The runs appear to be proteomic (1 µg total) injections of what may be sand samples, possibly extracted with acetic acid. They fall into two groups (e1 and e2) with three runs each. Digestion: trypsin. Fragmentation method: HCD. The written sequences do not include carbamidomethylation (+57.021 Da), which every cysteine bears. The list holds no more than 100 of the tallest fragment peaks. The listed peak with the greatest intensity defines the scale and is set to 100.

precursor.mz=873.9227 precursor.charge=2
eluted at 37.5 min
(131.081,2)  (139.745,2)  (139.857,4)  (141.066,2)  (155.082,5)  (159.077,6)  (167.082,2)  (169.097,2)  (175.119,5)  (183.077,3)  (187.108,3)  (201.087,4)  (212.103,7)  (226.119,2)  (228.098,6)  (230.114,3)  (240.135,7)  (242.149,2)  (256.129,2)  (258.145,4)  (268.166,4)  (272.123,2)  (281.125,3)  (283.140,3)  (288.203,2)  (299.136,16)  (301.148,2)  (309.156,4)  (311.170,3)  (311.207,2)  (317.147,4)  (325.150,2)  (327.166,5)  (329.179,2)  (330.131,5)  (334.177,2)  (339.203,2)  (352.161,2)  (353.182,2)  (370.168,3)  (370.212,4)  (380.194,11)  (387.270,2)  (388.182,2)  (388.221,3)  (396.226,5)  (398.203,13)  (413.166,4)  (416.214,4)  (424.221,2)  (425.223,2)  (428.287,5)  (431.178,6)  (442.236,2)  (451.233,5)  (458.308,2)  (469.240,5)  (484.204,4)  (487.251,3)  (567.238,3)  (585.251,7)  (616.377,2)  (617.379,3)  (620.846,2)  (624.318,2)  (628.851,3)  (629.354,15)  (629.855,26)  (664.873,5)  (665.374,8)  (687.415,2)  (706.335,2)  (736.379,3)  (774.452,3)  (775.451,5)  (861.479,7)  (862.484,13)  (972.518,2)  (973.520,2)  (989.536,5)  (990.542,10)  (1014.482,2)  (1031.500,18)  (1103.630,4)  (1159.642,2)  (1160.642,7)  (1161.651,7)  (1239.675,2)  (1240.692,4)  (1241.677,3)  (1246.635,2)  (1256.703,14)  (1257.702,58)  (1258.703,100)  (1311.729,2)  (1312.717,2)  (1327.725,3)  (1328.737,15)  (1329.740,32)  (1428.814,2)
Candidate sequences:
  (+42.01)-SAETATIPEVSNQETK: very likely
Modifications: acetylation on the N-terminus
Explained intensity: 9%
Backbone bonds with an ion: 5 of 15
Neutral mass: 1745.831 Da
Stretches of unproven order: S1-A2, A5-I7, P8-V10, S11-K16
Peak assignments: y9 = 1031.500 | b6-H2O = 585.251 | b4 = 431.178 | b3 = 330.131 | b5-H2O = 484.204 | b2 = 201.087 | b4-H2O = 413.166 | b2-H2O = 183.077 | y4-H2O = 487.251 | y6 = 706.335 | y9-NH3 = 1014.482